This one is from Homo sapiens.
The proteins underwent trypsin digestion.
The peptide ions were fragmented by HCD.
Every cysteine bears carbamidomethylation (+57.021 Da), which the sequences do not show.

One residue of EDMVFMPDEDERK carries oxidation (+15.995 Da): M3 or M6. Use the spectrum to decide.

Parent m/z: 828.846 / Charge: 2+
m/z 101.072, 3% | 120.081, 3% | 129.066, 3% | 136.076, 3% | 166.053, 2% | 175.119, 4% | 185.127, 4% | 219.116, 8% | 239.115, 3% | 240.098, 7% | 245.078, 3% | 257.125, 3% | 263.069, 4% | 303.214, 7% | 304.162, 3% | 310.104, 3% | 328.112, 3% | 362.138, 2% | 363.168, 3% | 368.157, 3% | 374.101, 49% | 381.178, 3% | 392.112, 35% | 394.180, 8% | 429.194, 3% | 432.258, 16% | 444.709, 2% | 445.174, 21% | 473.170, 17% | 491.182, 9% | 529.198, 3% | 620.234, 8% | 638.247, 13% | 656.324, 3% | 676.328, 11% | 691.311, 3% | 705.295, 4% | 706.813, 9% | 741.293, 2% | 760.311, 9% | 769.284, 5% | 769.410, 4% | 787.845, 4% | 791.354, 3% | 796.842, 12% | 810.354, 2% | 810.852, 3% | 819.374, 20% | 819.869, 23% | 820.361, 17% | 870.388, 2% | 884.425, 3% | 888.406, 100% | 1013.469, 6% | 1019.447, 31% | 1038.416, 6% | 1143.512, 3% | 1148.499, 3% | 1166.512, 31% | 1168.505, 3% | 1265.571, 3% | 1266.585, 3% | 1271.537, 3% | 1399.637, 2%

M3 bears the modification, and the peptide is EDM[Oxidation]VFMPDEDERK. ion(s): b(3) at 392.112, y(8) at 1019.447 and y(9) at 1166.512 | fits: M3 | does not fit: M6.

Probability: 99%
Interpreted peaks:
| m/z | ion |
|---|---|
| 888.406 | y(7) |
| 374.101 | b(3)-H2O |
| 392.112 | b(3) |
| 1019.447 | y(8) |
| 1166.512 | y(9) |
| 473.170 | b(4)-H2O |
| 432.258 | y(3) |
| 638.247 | b(5) |
| 676.328 | y(5) |
| 491.182 | b(4) |
| 706.813 | y(11)^2 |
| 620.234 | b(5)-H2O |
| 394.180 | int. M[Oxidation]VF |
| 303.214 | y(2) |
| 769.284 | b(6) |
| 705.295 | b(6)-CH4SO |
| 263.069 | int. DM[Oxidation] |
| 328.112 | b(3)-CH4SO |
| 791.354 | y(6) |
| 120.081 | immonium F |
| 245.078 | b(2) |
| 1266.585 | y(10) iso1 |
| 1148.499 | y(9)-H2O |
| 1265.571 | y(10) |
| 444.709 | y(7)^2 |
| 362.138 | int. DM[Oxidation]V |
| 870.388 | y(7)-H2O |
| 741.293 | a(6) |